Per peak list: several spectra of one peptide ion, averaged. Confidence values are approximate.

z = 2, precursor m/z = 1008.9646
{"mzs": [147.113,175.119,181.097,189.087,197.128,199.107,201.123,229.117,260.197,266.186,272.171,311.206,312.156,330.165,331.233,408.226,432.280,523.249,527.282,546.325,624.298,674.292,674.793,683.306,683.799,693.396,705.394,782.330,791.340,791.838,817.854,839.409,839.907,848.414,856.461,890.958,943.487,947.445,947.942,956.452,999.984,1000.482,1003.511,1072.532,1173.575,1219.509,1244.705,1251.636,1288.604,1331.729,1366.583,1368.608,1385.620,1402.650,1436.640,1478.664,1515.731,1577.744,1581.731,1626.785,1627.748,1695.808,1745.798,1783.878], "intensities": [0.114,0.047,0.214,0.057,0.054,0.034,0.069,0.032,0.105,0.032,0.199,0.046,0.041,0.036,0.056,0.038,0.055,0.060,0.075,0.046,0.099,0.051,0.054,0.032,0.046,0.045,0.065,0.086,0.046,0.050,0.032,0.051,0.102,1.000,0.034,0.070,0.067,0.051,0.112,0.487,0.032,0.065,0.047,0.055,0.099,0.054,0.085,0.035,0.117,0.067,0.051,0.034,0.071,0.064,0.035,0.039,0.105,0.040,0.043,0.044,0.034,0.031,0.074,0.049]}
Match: SEPM[Carbamidomethyl]LNDTESYFNTAIK - toss-up or [Carbamidomethyl]-SEPMLNDTESYFNTAIK - long shot or SE[Carbamidomethyl]PMLNDTESYFNTAIK - long shot
These differ only in where the modification sits.
Fragment ions (first sequence): 956.452 (y16-18(2+)), 1288.604 (y11), 147.113 (y1), 1515.731 (y13), 260.197 (y2), 1173.575 (y10), 1385.620 (y12-17), 943.487 (y8), 1402.650 (y12), 189.087 (a2), 331.233 (y3), 432.280 (y4), 1072.532 (y9), 546.325 (y5), 693.396 (y6), 856.461 (y7)

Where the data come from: This one is from Escherichia coli. Precursor fragmentation: HCD.